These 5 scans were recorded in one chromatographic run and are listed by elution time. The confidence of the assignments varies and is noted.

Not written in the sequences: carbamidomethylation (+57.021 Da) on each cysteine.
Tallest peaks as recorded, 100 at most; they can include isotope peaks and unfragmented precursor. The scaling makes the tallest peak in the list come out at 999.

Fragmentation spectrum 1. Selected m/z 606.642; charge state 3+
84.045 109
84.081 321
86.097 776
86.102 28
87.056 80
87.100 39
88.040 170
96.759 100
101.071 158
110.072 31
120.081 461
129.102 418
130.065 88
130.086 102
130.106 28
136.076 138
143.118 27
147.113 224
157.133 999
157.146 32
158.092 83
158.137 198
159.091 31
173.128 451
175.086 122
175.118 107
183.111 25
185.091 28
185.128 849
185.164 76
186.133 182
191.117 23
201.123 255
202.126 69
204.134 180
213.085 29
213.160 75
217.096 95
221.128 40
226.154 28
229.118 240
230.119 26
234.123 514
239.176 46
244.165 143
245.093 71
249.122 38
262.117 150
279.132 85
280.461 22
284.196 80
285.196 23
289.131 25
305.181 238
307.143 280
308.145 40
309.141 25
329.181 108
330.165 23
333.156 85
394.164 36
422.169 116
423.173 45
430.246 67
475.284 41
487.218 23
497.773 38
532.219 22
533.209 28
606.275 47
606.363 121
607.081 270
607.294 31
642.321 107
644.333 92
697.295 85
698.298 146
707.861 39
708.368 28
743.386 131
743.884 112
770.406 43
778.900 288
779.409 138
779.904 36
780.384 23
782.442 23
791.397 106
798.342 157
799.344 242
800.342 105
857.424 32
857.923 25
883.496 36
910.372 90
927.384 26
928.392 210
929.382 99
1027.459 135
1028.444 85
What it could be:
- NFAANADRPAVTDGITGK, probability 0.90
Share of listed intensity explained: 39%
Fragment ions:
ion	m/z
y1	147.113
y2	204.134
y3	305.181
y5	475.284
y14++	707.861
y15++	743.386
y16++	778.900
b2	262.117
b3	333.156
y1-H2O	129.102
y1-NH3	130.086
y4-NH3++	201.123
y13-NH3++	642.321
b2-NH3	245.093
a1	87.056
a2	234.123
internal-GITG	329.181
imm K-NH3	84.081
imm L/I	86.097
imm D	88.040
imm F	120.081
imm L/I 13C	87.100
y1-H2O 13C	130.106
y14++ 13C	708.368
y15++ 13C	743.884
y16++ 13C	779.409
y16++ 13C2	779.904
Likely co-fragmented peptide: ALVETFQDCK, 2+, precursor 605.79. Ions: b2 185.128, b3 284.196, y2 307.143, y3 422.169, y5 697.295, y6 798.342, y7 927.384

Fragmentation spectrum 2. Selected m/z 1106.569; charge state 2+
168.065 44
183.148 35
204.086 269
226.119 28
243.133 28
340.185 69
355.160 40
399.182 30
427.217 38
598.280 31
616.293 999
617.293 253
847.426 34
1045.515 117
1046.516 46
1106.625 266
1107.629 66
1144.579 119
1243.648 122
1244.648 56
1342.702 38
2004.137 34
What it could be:
- LENSPIESVVVTNTIPQEDK, probability 0.90
Share of listed intensity explained: 72%
Fragment ions:
ion	m/z
y5	616.293
y9	1045.515
y10	1144.579
y11	1243.648
y12	1342.702
b2	243.133
y5-H2O	598.280
internal-PQ	226.119
internal-PIE	340.185
internal-PQE	355.160
internal-SPIE	427.217
y5 13C	617.293
y9 13C	1046.516
y11 13C	1244.648

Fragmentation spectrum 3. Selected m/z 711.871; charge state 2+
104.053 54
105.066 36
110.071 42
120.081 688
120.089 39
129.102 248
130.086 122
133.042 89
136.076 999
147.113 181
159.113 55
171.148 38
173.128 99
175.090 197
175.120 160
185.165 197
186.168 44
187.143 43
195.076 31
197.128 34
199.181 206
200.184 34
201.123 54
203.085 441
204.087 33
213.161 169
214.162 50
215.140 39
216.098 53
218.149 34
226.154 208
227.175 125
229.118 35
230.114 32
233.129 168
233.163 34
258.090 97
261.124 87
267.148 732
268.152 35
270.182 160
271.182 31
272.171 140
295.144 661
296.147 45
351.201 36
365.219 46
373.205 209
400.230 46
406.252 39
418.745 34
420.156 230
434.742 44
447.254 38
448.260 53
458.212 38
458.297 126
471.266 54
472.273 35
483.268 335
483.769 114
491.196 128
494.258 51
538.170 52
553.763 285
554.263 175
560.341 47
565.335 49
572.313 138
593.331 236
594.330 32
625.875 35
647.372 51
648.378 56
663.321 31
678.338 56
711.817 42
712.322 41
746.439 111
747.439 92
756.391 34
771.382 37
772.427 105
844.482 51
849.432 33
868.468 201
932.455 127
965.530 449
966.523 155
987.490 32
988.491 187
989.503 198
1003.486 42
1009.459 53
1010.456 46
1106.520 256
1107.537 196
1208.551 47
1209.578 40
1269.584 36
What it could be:
- FFYPPGIEVPKE, probability 0.75
Fragment ions:
ion	m/z
y3	373.205
y8++	434.742
y9	965.530
y9++	483.268
b2	295.144
b3	458.212
a2	267.148
internal-PPGI	365.219
internal-PPGIE	494.258
internal-PPGIEV	593.331
imm F	120.081
imm Y	136.076
a2 13C	268.152
b2 13C	296.147
y9++ 13C	483.769
internal-PPGIEV 13C	594.330

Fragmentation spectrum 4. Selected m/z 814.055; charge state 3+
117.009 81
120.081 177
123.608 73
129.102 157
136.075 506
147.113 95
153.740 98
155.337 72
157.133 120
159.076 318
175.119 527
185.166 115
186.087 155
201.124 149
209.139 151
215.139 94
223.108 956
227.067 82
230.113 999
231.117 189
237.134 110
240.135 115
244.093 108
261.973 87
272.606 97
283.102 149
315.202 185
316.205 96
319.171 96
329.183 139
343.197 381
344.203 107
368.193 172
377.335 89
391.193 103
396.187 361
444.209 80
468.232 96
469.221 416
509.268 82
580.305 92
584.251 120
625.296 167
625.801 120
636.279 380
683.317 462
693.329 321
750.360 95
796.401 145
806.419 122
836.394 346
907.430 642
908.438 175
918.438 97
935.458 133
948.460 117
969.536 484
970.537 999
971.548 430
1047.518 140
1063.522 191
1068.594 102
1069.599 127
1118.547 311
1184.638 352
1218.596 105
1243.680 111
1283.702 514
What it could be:
- HVGDLGNIEANEQGVASINMTDR, probability 0.99
Share of listed intensity explained: 24%
Fragment ions:
ion	m/z
y1	175.119
y3	391.193
y5	636.279
y7	836.394
y8	907.430
y10	1063.522
b2	237.134
b7	693.329
b8	806.419
b9	935.458
b9++	468.232
b12++	625.296
b9-NH3	918.438
a2	209.139
b12++ 13C	625.801
y8 13C	908.438

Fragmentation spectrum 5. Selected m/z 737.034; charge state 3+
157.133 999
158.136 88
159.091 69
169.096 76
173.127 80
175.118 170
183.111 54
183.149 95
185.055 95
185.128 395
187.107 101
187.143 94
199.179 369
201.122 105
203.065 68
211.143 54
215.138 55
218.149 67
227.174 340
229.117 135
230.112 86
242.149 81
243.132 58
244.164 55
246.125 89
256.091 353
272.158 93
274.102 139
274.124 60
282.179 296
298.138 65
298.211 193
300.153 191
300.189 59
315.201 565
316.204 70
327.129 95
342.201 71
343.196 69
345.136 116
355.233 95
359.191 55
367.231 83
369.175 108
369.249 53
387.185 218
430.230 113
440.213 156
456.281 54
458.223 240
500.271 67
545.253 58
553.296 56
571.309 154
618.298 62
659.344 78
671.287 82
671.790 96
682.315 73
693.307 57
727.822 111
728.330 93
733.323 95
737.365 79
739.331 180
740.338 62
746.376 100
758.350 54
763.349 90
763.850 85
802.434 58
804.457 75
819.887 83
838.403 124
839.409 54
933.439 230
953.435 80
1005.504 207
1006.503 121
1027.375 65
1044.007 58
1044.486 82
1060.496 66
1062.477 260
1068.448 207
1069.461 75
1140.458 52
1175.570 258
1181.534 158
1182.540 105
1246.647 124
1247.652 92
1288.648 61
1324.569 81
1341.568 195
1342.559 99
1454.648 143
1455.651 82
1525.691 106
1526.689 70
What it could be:
- AIDSAILALCLDDVGHDDPAK, probability 0.99
Share of listed intensity explained: 63%
Fragment ions:
ion	m/z
y2	218.149
y3	315.201
y4	430.230
y5	545.253
y6	682.315
y7	739.331
y8	838.403
y9	953.435
y10	1068.448
y11	1181.534
y12	1341.568
y12++	671.287
y13	1454.648
y13++	727.822
y14	1525.691
y14++	763.349
y15++	819.887
b2	185.128
b3	300.153
b4	387.185
b5	458.223
b6	571.309
y2-NH3	201.122
b4-H2O	369.175
b5-H2O	440.213
b6-H2O	553.296
a2	157.133
a3	272.158
a4	359.191
internal-PA	169.096
internal-DS-H2O	185.055
internal-IL-CO	199.179
internal-DS	203.065
internal-IL	227.174
internal-ID	229.117
internal-DSA-H2O	256.091
internal-DSA	274.102
internal-AIL	298.211
internal-AILA	369.249
a2 13C	158.136
y3 13C	316.204
y12++ 13C	671.790
y13++ 13C	728.330
y7 13C	740.338
y14++ 13C	763.850
y8 13C	839.409
y11 13C	1182.540
y12 13C	1342.559
y13 13C	1455.651
y14 13C	1526.689
Likely co-fragmented peptide: VSILESLDQWER, 2+, precursor 737.88. Ions: y1 175.118, b2 187.107, b3 300.189, y4 618.298, y5 733.323, y7 933.439, y8 1062.477, y9 1175.570, y10 1288.648

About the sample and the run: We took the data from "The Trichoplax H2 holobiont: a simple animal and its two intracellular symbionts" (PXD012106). Sampled organism(s): Trichoplax sp. H2. Enzyme: trypsin. Peptides were fragmented with HCD and the spectra were recorded on Q Exactive.